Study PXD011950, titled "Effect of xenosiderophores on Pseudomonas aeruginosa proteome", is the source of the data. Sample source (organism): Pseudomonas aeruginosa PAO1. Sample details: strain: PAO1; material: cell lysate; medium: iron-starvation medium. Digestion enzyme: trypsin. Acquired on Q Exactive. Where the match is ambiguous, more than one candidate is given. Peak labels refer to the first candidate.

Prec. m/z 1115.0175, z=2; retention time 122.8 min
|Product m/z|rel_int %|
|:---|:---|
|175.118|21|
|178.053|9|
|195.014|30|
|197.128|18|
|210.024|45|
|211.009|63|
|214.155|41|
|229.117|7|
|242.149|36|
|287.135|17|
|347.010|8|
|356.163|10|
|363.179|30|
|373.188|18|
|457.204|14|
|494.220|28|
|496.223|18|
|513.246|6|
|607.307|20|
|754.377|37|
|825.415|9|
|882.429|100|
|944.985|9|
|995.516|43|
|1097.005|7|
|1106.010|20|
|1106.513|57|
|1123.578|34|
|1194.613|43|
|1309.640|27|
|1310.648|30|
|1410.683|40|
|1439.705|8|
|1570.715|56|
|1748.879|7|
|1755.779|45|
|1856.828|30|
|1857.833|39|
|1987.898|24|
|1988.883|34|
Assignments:
882.43  y8
1106.51  precursor-NH3 2+
1570.72  y14
1755.78  y16
1194.61  y11
995.52  y9
214.16  a2
1410.68  y13
1857.83  y17 13C
754.38  y6
242.15  b2
1123.58  y10
1310.65  y12 13C
363.18  y3
1856.83  y17
494.22  y4
1309.64  y12
1987.90  y18
175.12  y1
1106.01  precursor-H2O 2+
607.31  y5
373.19  b3
287.14  int(TGQ)
457.20  b4-NH3
356.16  b3-NH3
825.42  y7
513.25  b5-H2O
Sequence: QIMTGQC(cam)TDAQIGAFLMGMR
Confidence: 99%
Lower-ranked matches: none
Modified residues: carbamidomethylation on C7
Calculated monoisotopic mass: 2228.0210 Da
Precursor mass error: -0.3 ppm
Taxon: Pseudomonas aeruginosa
Precursor neutral mass: 2228.020 Da
Order not fixed by the main ion series: Q1-I2, G5-Q6, G18-M19